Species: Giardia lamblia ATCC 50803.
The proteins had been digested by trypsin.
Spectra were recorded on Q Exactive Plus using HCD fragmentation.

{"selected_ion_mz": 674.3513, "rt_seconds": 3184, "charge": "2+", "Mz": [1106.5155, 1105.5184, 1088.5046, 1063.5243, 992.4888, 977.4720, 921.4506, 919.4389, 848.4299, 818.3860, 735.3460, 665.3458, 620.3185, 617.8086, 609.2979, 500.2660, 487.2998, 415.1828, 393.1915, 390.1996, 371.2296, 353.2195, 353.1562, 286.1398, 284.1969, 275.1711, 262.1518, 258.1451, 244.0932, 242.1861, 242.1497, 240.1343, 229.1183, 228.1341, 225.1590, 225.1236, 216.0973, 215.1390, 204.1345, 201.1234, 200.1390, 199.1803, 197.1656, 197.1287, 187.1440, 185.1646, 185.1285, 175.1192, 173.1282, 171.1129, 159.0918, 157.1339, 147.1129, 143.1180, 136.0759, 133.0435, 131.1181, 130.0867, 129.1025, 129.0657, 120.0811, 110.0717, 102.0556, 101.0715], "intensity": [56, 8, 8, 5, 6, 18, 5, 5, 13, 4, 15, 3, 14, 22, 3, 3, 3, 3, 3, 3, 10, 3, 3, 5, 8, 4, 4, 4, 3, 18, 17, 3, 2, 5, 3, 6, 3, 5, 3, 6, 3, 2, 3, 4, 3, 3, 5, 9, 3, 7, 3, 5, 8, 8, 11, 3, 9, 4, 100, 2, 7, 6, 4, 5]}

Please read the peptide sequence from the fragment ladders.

The 2+ precursor ion, m/z 674.3513, has neutral mass 1346.688 Da.

y series, read from the C-terminus, beginning at water plus a proton (19.018):
y1 175.1192: +156.1014 = R
y2 262.1518: +87.0326 = S
y3 393.1915: +131.0397 = M
y5 620.3185: +227.1270 = perhaps A + R, or L/I + N, or Q + V (order unknown)
y6 735.3460: +115.0275 = D
y7 848.4299: +113.0839 = L/I
y8 977.4720: +129.0421 = E
y9 1106.5155: +129.0435 = E
Intact peptide (MH+) less the final y ion: 241.18 = perhaps K + L/I (order unknown)

Here is the b series, read from the N-terminus and starting from a proton (1.007):
b2 242.1861: +241.1788 = perhaps K + L/I (order unknown)
b3 371.2296: +129.0435 = E

Result: <gap 241.1788>EELD<gap 227.1270>MSR, incomplete where a mass is shown. L stands for leucine or isoleucine, which have the same mass.

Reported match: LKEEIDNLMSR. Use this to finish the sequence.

- LK: calculated 241.179, observed 241.1788
- NL: calculated 227.127, observed 227.1270
The peptide's calculated mass is 1346.686 Da.

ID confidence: 99%
Assignments: 102.0556: immonium E, 175.1192: y1, 225.1590: b2-NH3, 242.1861: b2, 262.1518: y2, 353.2195: b3-H2O, 371.2296: b3, 393.1915: y3, 609.2979: y10-NH3 2+, 617.8086: y10 2+, 620.3185: y5, 665.3458: precursor-H2O 2+, 735.3460: y6, 848.4299: y7, 977.4720: y8, 1088.5046: y9-H2O, 1106.5155: y9
Further peaks fit a co-eluting peptide: LQWTAEEVDQK, 2+, precursor 673.83. Ions: 147.1129: y1, 242.1497: b2, 275.1711: y2, 390.1996: y3, 818.3860: y7, 919.4389: y8, 1105.5184: y9